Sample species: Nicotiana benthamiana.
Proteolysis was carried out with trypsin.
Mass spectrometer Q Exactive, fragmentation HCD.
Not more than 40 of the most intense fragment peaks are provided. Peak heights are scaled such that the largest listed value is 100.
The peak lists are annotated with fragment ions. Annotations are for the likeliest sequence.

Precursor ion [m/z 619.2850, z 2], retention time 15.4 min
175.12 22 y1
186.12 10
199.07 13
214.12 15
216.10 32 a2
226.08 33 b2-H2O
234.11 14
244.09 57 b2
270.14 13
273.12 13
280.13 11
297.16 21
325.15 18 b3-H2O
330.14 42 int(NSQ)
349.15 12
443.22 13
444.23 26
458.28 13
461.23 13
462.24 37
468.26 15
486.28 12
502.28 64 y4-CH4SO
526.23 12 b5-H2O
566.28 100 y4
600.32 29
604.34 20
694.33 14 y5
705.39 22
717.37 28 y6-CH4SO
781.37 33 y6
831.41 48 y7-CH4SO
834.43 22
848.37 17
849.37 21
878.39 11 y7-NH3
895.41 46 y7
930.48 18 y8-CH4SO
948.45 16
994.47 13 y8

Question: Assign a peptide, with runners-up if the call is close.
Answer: ENVNSQPFM(ox)R
P(correct): 95%
Other contenders: ENVNSQP(ox)FMR 5%
Positional isomers that this scan does not fully resolve.

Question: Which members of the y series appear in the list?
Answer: y1, y4, y5, y6, y7 and y8.